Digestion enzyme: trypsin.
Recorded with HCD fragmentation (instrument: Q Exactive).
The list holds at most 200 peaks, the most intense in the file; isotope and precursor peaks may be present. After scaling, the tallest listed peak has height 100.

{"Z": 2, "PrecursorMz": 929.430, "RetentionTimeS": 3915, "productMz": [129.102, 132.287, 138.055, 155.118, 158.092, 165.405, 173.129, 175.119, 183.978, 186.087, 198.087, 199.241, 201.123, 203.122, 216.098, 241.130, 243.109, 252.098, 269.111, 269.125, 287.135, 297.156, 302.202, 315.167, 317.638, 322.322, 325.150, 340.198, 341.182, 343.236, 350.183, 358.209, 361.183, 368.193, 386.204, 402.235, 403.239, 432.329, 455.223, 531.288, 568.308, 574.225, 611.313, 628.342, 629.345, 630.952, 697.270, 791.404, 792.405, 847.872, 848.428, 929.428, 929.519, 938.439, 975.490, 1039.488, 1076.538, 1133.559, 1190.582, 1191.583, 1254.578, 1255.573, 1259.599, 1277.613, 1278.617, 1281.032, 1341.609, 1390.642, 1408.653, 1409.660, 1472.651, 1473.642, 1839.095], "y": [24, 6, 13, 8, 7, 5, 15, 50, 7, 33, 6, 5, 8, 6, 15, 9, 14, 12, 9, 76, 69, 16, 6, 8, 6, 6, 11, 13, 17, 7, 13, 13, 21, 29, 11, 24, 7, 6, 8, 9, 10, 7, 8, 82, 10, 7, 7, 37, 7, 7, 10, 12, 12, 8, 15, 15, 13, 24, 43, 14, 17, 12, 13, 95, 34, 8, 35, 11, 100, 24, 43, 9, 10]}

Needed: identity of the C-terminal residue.
Arginine, R.

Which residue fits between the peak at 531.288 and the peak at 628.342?
gap=97.054; residue=proline (P); residue mass=97.053

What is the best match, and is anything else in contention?
ANTVMSGGTTM[Oxidation]YPGIADR (prob. 99%)

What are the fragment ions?
175.119 is y1 | 361.183 is y3 | 531.288 is y5 | 628.342 is y6 | 791.404 is y7 | 938.439 is y8 | 1039.488 is y9 | 1254.578 is y12 | 1341.609 is y13 | 1472.651 is y14 | 186.087 is b2 | 287.135 is b3 | 386.204 is b4 | 611.313 is y6-NH3 | 975.490 is y9-CH4SO | 1076.538 is y10-CH4SO | 1133.559 is y11-CH4SO | 1190.582 is y12-CH4SO | 1277.613 is y13-CH4SO | 1408.653 is y14-CH4SO | 269.125 is b3-H2O | 368.193 is b4-H2O | 158.092 is a2 | 358.209 is a4 | 929.428 is p++ | 173.129 is int. TV-CO | 198.087 is int. NT-H2O | 201.123 is int. TV | 216.098 is int. NT | 297.156 is int. NTV-H2O | 315.167 is int. NTV | 629.345 is y6 iso1 | 792.405 is y7 iso1 | 1191.583 is y12-CH4SO iso1 | 1255.573 is y12 iso1 | 1278.617 is y13-CH4SO iso1 | 1409.660 is y14-CH4SO iso1 | 1473.642 is y14 iso1

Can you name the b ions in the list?
b2, b3 and b4.

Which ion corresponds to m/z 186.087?
At m/z 186.087: b2, corresponding to the first 2 residues (AN), charge 1+.